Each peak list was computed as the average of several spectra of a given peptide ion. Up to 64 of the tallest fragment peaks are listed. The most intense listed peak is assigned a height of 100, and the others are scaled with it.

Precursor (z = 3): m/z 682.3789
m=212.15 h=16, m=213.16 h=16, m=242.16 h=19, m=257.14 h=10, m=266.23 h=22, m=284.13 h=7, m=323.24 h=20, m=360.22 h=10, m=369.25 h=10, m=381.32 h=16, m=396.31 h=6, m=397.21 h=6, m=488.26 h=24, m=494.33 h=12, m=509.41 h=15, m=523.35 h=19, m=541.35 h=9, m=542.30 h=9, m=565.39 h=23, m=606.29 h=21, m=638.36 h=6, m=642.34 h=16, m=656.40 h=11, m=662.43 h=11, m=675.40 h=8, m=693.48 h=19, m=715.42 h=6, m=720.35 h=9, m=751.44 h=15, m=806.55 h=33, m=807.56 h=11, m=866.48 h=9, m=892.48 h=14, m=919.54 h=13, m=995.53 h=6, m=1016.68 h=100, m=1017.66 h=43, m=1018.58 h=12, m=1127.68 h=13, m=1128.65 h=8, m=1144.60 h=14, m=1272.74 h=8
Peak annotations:
y(9)	1016.68
y(9) isotope	1017.66
y(7)	806.55
b(4)	488.26
y(5)	565.39
y(2)	266.23
y(6)	693.48
b(6)-H2O	642.34
y(3)	381.32
y(10)	1144.60
y(8)	919.54
y(10)-NH3	1127.68
y(4)	494.33
y(7) isotope	807.56
b(5)-H2O	541.35
y(6)-H2O	675.40
y(10)-NH3 isotope	1128.65
y(11)	1272.74
Proposed sequence: (ac)-STQEATLQQPLLQAIDL(+6)K
Match probability: 0.99
Close rivals: none
Mods: acetylation on the N-terminus and a heavy SILAC label on L17
Chemical formula: C83[13C]6H151N23O31
Calculated mass: 2044.1148 Da
Backbone bonds with an ion: 11 of 17
Protein match: Dipeptide transport ATP-binding protein DppF (dppF, P37313)
Stretches of unproven order: S1-E4, A5-L7, L17-K18

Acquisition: The sample originates from Escherichia coli. How were the ions fragmented? By HCD. MS2 resolution: low (0.5 m/z tolerance).